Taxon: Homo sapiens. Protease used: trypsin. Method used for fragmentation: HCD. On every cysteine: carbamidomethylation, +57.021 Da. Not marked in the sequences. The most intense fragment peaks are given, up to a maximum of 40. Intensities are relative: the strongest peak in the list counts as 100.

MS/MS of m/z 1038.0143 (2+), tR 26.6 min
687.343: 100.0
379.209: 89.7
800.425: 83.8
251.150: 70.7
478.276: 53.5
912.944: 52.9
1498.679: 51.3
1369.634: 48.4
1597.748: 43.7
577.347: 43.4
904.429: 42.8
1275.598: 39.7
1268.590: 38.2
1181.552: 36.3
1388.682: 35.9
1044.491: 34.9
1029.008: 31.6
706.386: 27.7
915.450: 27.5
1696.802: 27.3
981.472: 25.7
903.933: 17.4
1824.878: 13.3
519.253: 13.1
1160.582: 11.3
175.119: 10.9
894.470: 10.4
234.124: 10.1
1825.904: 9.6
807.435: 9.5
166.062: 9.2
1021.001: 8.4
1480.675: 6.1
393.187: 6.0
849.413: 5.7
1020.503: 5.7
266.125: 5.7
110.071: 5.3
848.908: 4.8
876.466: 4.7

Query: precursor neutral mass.
(m/z − 1.00728) × 2 = 2074.014 Da.

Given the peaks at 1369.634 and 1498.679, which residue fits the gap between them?
The two peaks differ by 129.045; this matches glutamate (E), residue mass 129.043.

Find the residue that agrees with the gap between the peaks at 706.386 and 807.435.
The difference is 101.049, which corresponds to threonine (T), residue mass 101.048.

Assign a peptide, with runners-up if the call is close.
  LHQVVETSHEDLPASQER (0.99)

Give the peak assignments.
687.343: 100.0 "y6"
379.209: 89.7 "b3"
800.425: 83.8 "y7"
251.150: 70.7 "b2"
478.276: 53.5 "b4"
912.944: 52.9 "y16++"
1498.679: 51.3 "y13"
1369.634: 48.4 "y12"
1597.748: 43.7 "y14"
577.347: 43.4 "b5"
904.429: 42.8 "y16-NH3++"
1275.598: 39.7 "b11"
1268.590: 38.2 "y11"
1181.552: 36.3 "y10"
1388.682: 35.9 "b12"
1044.491: 34.9 "y9"
1029.008: 31.6 "precursor-H2O++"
706.386: 27.7 "b6"
915.450: 27.5 "y8"
1696.802: 27.3 "y15"
981.472: 25.7 "y17++"
903.933: 17.4 "y16-H2O++"
1824.878: 13.3 "y16"
519.253: 13.1 "y4"
1160.582: 11.3 "n/a"
175.119: 10.9 "y1"
894.470: 10.4 "b8"
234.124: 10.1 "n/a"
1825.904: 9.6 "n/a"
807.435: 9.5 "b7"
166.062: 9.2 "n/a"
1021.001: 8.4 "n/a"
1480.675: 6.1 "y13-H2O"
393.187: 6.0 "n/a"
849.413: 5.7 "y15++ iso1"
1020.503: 5.7 "n/a"
266.125: 5.7 "internal HQ"
110.071: 5.3 "immonium H"
848.908: 4.8 "y15++"
876.466: 4.7 "b8-H2O"

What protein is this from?
Mitotic checkpoint serine/threonine-protein kinase BUB1 (BUB1, O43683), residues 300 to 317.

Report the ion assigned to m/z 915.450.
Identity of m/z 915.450: y8 - the last 8 residues (DLPASQER), charge 1+.

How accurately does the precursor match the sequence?
The error is +2.9 ppm relative to the theoretical m/z of 1038.0112.